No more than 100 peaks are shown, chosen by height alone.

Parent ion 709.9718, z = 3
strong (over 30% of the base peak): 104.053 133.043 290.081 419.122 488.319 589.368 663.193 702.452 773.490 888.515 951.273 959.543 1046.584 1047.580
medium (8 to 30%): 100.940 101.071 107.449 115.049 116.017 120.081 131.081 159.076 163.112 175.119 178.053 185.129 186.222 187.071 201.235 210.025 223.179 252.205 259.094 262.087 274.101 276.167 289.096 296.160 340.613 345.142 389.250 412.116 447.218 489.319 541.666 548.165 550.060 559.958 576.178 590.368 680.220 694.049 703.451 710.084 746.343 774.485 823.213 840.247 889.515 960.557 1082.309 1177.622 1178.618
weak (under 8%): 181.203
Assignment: C(+57.02)EEEDC(+57.02)QMSADALTVLTR
Certainty: 0.99
Modifications: carbamidomethylation on C1 and carbamidomethylation on C6 | Monoisotopic mass: 2126.8919 Da | Error: +0.8 ppm | Intensity explained: 74% | Bond coverage: 16 of 17 | Observed mass: 2126.894 Da
Peaks accounted for:
imm Q	101.071
imm M	104.053
internal SA-CO	131.081
a1+	133.043
internal SA	159.076
y1+	175.119
internal AL	185.129
internal AD	187.071
internal EE	259.094
a2+	262.087
internal SAD	274.101
y2+	276.167
internal C(+57.02)Q	289.096
b2+	290.081
internal SADA	345.142
y3+	389.250
b3+	419.122
y4+	488.319
y4+ 13C	489.319
b4+	548.165
y5+	589.368
y5+ 13C	590.368
b5+	663.193
y6+	702.452
y6+ 13C	703.451
y7+	773.490
b6+	823.213
y8+	888.515
y8+ 13C	889.515
b7+	951.273
y9+	959.543
y10+	1046.584
y10+ 13C	1047.580
y11+	1177.622
y11+ 13C	1178.618

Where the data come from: Cleavage enzyme: trypsin. Acquisition details: instrument Q Exactive, fragmentation HCD.